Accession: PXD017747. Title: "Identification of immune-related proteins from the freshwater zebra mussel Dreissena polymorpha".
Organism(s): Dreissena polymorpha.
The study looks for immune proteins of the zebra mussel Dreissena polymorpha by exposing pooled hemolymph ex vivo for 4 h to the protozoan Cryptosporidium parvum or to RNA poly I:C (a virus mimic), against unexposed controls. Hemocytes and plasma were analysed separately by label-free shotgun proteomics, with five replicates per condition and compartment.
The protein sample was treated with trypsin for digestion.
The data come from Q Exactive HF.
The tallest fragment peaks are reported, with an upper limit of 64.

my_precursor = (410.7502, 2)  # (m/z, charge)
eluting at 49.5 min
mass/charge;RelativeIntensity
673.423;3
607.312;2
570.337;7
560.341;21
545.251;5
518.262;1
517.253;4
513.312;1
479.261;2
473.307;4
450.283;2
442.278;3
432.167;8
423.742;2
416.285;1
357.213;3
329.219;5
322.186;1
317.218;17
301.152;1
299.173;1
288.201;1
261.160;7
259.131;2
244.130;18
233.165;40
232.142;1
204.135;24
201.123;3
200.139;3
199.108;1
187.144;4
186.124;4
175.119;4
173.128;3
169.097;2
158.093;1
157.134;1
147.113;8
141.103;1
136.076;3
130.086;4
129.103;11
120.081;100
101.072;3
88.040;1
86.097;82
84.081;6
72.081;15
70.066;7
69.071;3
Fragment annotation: 120.08 imm(F) | 86.10 imm(L/I) | 233.17 a2 | 204.14 y2 | 560.34 y6 | 244.13 int SGV | 317.22 y3 | 72.08 imm(V) | 129.10 y1-H2O | 147.11 y1 | 261.16 b2 | 84.08 imm(K-NH3) | 130.09 y1-NH3 | 186.12 y2-H2O | 473.31 y5 | 357.21 int LSGV | 173.13 int LS-CO | 673.42 y7 | 201.12 int LS | 416.29 y4
Sequence: FLSGVIGK (99%)
Modifications: none
Elemental formula: C39H65N9O10
Monoisotopic mass: 819.4854 Da
Precursor error: +0.5 ppm
Share of listed intensity explained: 82%
Backbone bonds with an ion: 7 of 7
Stretches of unproven order: none